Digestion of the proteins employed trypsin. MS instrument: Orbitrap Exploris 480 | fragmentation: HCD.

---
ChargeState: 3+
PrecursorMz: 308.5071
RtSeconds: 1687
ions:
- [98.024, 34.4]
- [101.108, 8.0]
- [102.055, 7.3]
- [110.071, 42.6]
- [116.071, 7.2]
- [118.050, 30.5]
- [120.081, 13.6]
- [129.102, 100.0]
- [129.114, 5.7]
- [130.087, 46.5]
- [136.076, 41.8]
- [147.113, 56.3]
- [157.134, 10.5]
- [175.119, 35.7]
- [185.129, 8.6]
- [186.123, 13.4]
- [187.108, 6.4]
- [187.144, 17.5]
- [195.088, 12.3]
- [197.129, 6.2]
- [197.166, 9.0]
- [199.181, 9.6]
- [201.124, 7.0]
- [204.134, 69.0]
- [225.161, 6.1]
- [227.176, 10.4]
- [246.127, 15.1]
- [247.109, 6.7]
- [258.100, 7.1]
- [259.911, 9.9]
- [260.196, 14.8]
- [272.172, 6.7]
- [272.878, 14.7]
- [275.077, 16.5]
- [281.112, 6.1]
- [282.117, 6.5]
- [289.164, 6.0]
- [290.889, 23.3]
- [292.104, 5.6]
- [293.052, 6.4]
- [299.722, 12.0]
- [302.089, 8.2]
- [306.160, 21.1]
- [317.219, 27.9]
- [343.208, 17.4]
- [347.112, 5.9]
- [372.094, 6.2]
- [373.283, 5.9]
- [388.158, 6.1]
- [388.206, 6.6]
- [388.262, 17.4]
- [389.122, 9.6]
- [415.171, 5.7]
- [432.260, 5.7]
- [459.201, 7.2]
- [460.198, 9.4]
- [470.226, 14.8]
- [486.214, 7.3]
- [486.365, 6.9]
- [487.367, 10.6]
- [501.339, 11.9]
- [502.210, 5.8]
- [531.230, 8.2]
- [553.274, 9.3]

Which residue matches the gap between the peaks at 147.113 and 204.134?
The gap equals 57.021 and corresponds to glycine (G), which has a residue mass of 57.021.

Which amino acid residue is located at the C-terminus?
K, that is, lysine.

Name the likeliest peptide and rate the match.
  NNGHIALGK (99%)

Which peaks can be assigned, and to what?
[(147.113, "y1 +K"), (204.134, "y2 +G"), (317.219, "y3 +L"), (501.339, "y5 +IA"), (129.102, "y1-H2O"), (130.087, "y1-NH3"), (186.123, "y2-H2O"), (187.108, "y2-NH3"), (101.108, "immonium K"), (110.071, "immonium H")]

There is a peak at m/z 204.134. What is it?
m/z: 204.134 | Ion: y2 | Description: the last 2 residues (GK), charge 1+

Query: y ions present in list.
y1, y2, y3 and y5.

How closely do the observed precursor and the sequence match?
The theoretical value, m/z 308.5068, yields a relative error of +1.1 ppm.